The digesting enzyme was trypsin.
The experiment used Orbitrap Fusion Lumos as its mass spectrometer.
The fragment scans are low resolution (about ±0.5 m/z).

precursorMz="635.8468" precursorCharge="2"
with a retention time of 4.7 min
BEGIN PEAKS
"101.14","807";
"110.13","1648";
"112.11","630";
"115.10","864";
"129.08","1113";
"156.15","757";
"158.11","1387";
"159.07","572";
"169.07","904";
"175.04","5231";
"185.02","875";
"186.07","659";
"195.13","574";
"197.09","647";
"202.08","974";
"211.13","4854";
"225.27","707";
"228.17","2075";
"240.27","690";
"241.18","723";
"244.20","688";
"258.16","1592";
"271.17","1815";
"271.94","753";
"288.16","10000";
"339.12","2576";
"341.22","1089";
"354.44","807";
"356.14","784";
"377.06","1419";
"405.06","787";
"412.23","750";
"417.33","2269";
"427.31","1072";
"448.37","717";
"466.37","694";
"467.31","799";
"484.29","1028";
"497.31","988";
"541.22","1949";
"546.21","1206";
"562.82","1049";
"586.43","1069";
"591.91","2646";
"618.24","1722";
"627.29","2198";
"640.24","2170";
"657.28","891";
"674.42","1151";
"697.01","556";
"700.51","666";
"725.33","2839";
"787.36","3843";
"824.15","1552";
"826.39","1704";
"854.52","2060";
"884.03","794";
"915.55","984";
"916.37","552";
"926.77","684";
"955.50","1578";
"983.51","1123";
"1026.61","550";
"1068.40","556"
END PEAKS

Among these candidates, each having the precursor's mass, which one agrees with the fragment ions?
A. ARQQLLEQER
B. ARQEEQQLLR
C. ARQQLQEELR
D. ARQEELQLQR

Answer: C
Count the b and y ions that match: 7 for A, 7 for B, 14 for C and 6 for D.

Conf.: very strong
Identified fragments:
y1 175.04
y2 288.16
y3 417.33
y4 546.21
y5 674.42
y6 787.36
y7 915.55
b2 228.17
b3 356.14
b4 484.29
b6 725.33
b7 854.52
b8 983.51
y1-NH3 158.11
y2-NH3 271.17
y5-NH3 657.28
y8-NH3 1026.61
b2-NH3 211.13
b3-NH3 339.12
b4-H2O 466.37
b4-NH3 467.31
a8 955.50
y7 iso1 916.37